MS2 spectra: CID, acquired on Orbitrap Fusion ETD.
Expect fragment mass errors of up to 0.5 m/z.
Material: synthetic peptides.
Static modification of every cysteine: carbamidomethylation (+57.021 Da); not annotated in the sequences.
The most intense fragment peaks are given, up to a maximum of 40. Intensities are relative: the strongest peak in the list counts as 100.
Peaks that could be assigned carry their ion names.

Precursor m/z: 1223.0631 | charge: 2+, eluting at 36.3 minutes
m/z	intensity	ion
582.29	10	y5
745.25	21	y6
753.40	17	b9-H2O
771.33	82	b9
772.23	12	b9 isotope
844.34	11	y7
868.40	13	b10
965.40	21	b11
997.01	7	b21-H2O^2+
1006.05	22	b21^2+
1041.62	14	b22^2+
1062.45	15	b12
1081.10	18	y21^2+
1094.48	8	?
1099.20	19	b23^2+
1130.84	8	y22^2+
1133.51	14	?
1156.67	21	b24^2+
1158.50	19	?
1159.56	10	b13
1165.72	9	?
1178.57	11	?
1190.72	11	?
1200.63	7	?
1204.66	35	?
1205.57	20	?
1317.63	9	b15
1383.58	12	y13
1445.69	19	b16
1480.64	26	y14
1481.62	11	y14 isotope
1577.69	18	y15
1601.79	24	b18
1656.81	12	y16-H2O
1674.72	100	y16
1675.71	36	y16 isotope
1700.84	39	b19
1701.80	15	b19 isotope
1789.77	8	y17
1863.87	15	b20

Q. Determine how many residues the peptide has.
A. Residues: 25.

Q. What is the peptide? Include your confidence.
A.
* GGAVGGEKDPPPPGTQGVVYFADDD (prob. 99%)

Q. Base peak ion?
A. For m/z 1674.72, the assignment is y16: the last 16 residues (PPPPGTQGVVYFADDD), charge 1+.

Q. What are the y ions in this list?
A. y5, y6, y7, y13, y14, y15, y16, y17, y21 and y22.

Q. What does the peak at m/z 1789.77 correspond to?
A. Assignment for m/z 1789.77: y17, i.e. the last 17 residues (DPPPPGTQGVVYFADDD), charge 1+.